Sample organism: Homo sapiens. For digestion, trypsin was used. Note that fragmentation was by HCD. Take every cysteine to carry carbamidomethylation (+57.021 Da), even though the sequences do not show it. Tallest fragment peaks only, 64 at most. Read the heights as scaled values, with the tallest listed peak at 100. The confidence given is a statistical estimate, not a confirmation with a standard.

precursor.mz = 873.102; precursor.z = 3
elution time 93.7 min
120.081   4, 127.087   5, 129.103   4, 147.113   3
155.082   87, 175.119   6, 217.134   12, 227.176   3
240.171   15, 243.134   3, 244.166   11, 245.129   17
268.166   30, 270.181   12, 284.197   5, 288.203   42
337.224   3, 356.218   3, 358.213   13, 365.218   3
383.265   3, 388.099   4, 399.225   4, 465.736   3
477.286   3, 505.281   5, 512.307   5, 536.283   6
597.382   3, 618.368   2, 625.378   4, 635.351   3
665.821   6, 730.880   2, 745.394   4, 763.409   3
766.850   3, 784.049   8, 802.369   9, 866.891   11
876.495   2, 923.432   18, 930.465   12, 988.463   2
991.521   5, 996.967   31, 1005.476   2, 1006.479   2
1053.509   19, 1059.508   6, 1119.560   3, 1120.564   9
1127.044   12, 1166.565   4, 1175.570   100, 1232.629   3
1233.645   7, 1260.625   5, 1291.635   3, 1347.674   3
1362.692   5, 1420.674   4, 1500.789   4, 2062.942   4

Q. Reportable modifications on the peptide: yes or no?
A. No modifications to list.

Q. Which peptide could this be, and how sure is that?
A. {"PGIPFLFLEASDRDEPGTANSDLR": 0.99}

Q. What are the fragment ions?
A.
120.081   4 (imm. F), 127.087   5 (a2), 129.103   4 (?), 147.113   3 (?)
155.082   87 (b2), 175.119   6 (y1), 217.134   12 (int PF-CO), 227.176   3 (?)
240.171   15 (a3), 243.134   3 (int LE), 244.166   11 (?), 245.129   17 (int PF)
268.166   30 (b3), 270.181   12 (?), 284.197   5 (?), 288.203   42 (y2)
337.224   3 (a4), 356.218   3 (?), 358.213   13 (int IPF), 365.218   3 (b4)
383.265   3 (?), 388.099   4 (?), 399.225   4 (?), 465.736   3 (y9²⁺)
477.286   3 (?), 505.281   5 (int PFLF), 512.307   5 (?), 536.283   6 (?)
597.382   3 (?), 618.368   2 (int PFLFL), 625.378   4 (?), 635.351   3 (?)
665.821   6 (y12²⁺), 730.880   2 (?), 745.394   4 (?), 763.409   3 (?)
766.850   3 (y14²⁺), 784.049   8 (y21³⁺), 802.369   9 (y15²⁺), 866.891   11 (y16²⁺)
876.495   2 (?), 923.432   18 (y17²⁺), 930.465   12 (y9), 988.463   2 (y18-NH3²⁺)
991.521   5 (?), 996.967   31 (y18²⁺), 1005.476   2 (?), 1006.479   2 (?)
1053.509   19 (y19²⁺), 1059.508   6 (y10), 1119.560   3 (?), 1120.564   9 (?)
1127.044   12 (y20²⁺), 1166.565   4 (y21-H2O²⁺), 1175.570   100 (y21²⁺), 1232.629   3 (?)
1233.645   7 (?), 1260.625   5 (y23²⁺), 1291.635   3 (?), 1347.674   3 (?)
1362.692   5 (?), 1420.674   4 (?), 1500.789   4 (?), 2062.942   4 (?)